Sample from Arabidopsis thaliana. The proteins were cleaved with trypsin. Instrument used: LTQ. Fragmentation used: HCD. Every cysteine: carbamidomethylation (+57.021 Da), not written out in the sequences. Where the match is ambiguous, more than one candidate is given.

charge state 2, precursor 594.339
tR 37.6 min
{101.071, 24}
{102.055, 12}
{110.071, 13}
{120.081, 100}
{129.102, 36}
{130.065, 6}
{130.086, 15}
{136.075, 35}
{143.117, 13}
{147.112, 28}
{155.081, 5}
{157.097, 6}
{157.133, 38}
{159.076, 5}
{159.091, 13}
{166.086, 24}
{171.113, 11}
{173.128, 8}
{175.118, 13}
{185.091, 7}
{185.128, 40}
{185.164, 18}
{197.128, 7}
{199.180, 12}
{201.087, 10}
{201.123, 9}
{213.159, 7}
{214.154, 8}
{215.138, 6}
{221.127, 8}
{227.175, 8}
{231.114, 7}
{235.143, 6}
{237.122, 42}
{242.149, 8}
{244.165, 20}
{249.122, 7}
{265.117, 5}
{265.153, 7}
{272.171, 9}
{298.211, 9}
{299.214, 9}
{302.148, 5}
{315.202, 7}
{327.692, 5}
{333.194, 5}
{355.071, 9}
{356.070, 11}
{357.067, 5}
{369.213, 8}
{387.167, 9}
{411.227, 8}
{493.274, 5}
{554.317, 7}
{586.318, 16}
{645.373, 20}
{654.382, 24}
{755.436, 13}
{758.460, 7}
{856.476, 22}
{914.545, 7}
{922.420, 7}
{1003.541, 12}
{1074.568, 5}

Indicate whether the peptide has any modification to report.
No, none.

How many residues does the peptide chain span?
Residue count: 11.

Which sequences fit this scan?
LAFTTPELAPK
Conf.: 99%

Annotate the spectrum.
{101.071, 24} unassigned
{102.055, 12} E immonium
{110.071, 13} unassigned
{120.081, 100} F immonium
{129.102, 36} y(1)-H2O
{130.065, 6} unassigned
{130.086, 15} y(1)-NH3
{136.075, 35} unassigned
{143.117, 13} unassigned
{147.112, 28} y(1)
{155.081, 5} unassigned
{157.097, 6} unassigned
{157.133, 38} a(2)
{159.076, 5} unassigned
{159.091, 13} unassigned
{166.086, 24} unassigned
{171.113, 11} unassigned
{173.128, 8} unassigned
{175.118, 13} unassigned
{185.091, 7} unassigned
{185.128, 40} b(2)
{185.164, 18} unassigned
{197.128, 7} unassigned
{199.180, 12} unassigned
{201.087, 10} unassigned
{201.123, 9} unassigned
{213.159, 7} unassigned
{214.154, 8} unassigned
{215.138, 6} unassigned
{221.127, 8} unassigned
{227.175, 8} unassigned
{231.114, 7} unassigned
{235.143, 6} unassigned
{237.122, 42} unassigned
{242.149, 8} unassigned
{244.165, 20} y(2)
{249.122, 7} unassigned
{265.117, 5} unassigned
{265.153, 7} unassigned
{272.171, 9} unassigned
{298.211, 9} unassigned
{299.214, 9} unassigned
{302.148, 5} unassigned
{315.202, 7} y(3)
{327.692, 5} y(6)++
{333.194, 5} unassigned
{355.071, 9} unassigned
{356.070, 11} unassigned
{357.067, 5} unassigned
{369.213, 8} y(7)-H2O++
{387.167, 9} unassigned
{411.227, 8} unassigned
{493.274, 5} y(9)-H2O++
{554.317, 7} unassigned
{586.318, 16} unassigned
{645.373, 20} unassigned
{654.382, 24} y(6)
{755.436, 13} y(7)
{758.460, 7} unassigned
{856.476, 22} y(8)
{914.545, 7} unassigned
{922.420, 7} unassigned
{1003.541, 12} y(9)
{1074.568, 5} unassigned

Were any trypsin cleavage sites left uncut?
No missed cleavages.

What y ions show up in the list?
y1, y2, y3, y6, y7, y8 and y9.

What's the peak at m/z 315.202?
At m/z 315.202: y(3), corresponding to the last 3 residues (APK), charge 1+.